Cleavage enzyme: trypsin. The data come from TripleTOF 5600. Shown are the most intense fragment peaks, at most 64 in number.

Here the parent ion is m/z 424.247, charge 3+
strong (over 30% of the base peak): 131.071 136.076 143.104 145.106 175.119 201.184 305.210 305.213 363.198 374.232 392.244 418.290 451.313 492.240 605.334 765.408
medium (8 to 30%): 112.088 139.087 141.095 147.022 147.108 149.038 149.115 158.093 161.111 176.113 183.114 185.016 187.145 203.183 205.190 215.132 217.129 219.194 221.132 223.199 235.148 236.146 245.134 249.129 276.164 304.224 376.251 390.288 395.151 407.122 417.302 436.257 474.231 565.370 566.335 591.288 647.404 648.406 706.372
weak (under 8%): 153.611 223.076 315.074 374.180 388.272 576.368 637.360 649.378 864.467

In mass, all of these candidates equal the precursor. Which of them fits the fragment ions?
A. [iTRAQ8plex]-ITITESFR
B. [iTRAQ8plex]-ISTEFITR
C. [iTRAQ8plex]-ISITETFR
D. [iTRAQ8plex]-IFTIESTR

D - [iTRAQ8plex]-IFTIESTR. Matched b and y ions by option: 2 for A, 3 for B, 2 for C and 8 for D.

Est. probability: 99%
Peak assignments: {"112.09": "R-NH3 immonium", "158.09": "y1-NH3", "175.12": "y1", "276.16": "y2", "305.21": "intact tag", "363.20": "y3", "418.29": "b1", "474.23": "y4-H2O", "492.24": "y4", "565.37": "b2", "605.33": "y5", "648.41": "b3-H2O", "706.37": "y6"}